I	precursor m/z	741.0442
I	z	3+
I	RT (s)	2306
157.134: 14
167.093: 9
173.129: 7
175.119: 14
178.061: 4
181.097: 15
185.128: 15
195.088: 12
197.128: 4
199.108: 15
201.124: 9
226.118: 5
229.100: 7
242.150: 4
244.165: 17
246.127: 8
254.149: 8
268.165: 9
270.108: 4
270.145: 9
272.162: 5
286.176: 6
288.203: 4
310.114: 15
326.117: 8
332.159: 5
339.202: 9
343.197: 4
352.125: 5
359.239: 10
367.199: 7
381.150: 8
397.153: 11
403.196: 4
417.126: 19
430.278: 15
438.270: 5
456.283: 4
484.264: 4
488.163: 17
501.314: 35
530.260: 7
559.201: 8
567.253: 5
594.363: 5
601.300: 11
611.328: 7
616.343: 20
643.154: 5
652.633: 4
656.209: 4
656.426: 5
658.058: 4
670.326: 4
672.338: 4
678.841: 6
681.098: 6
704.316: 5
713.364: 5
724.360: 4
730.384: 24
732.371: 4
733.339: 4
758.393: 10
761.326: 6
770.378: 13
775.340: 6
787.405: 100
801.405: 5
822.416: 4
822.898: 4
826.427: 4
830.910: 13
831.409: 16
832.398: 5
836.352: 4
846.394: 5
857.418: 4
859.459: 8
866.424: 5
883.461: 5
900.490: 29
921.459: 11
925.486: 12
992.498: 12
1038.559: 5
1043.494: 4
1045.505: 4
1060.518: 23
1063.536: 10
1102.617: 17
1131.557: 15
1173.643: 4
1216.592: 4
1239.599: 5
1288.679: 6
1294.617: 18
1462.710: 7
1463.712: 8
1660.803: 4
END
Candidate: LATVAPM[+57.0215]SVYAC[+57.0215]LGNDAAAIR
Assignment confidence: about even
Annotation: 157.134 (a2), 173.129 (internal-TV-CO), 175.119 (y1), 185.128 (b2), 201.124 (internal-TV), 254.149 (internal-ATV-H2O), 268.165 (b3-H2O), 272.162 (internal-ATV), 286.176 (b3), 288.203 (y2), 343.197 (internal-ATVA), 359.239 (y3), 430.278 (y4), 438.270 (b5-H2O), 456.283 (b5), 501.314 (y5), 616.343 (y6), 713.364 (y7-NH3), 730.384 (y7), 770.378 (y8-NH3), 787.405 (y8), 883.461 (y9-NH3), 900.490 (y9), 1043.494 (y10-NH3), 1045.505 (y20-H2O 2+), 1060.518 (y10), 1131.557 (y11), 1294.617 (y12), 1462.710 (y14-H2O), 1463.712 (y14-H2O isotope)

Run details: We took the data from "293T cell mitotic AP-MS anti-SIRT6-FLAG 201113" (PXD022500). The sample was prepared from Homo sapiens. Recorded for this sample: strain: HEK293T; material: cells; treatment: paclitaxel (mitotic arrest); time: mitosis; medium: DMEM with 10% fetal bovine serum; extract: anti-FLAG immunoprecipitation, in-gel digest. Cleaved with trypsin. MS2 spectra: HCD, acquired on Q Exactive HF.